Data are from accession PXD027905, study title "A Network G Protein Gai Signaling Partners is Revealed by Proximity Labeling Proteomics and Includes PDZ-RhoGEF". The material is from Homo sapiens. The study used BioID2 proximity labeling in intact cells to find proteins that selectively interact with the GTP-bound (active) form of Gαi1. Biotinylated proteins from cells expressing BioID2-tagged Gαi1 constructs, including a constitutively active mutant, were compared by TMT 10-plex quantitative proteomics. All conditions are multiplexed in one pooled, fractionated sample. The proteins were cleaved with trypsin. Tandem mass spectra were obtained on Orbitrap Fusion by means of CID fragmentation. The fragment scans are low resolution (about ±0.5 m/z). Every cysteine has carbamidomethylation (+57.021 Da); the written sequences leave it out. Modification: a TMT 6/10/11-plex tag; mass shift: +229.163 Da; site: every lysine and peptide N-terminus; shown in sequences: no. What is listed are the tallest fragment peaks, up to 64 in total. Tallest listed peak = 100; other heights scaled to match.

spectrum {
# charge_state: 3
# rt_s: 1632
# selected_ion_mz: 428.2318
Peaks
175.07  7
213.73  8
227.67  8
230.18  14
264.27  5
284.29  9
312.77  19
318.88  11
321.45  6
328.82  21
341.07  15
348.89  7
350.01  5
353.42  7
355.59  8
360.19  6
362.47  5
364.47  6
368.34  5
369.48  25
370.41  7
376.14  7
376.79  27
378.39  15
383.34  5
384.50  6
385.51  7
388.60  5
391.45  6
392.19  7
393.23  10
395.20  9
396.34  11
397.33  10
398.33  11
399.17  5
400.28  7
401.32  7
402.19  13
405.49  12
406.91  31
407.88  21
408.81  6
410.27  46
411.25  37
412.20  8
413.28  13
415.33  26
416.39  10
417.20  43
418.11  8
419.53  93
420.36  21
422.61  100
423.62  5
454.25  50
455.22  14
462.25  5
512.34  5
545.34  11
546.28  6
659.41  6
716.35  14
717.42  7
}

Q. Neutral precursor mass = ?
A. Neutral mass = 3 × (m/z − 1.00728) = 1281.674 Da.

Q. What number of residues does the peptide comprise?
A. 10 residues.

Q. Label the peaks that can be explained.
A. y1 175.07; b3++ 284.29; b4++ 312.77; y3 360.19; y8++ 415.33; y4 417.20; y4 isotope 418.11; precursor-H2O+++ 422.61; b2 454.25; b2 isotope 455.22; b7++ 462.25; y5 545.34; y6 659.41; y7 716.35; y7 isotope 717.42

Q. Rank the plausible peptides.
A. {"SHLGNQGQGR": "99%"}

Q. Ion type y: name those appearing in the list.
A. y1, y3, y4, y5, y6, y7 and y8.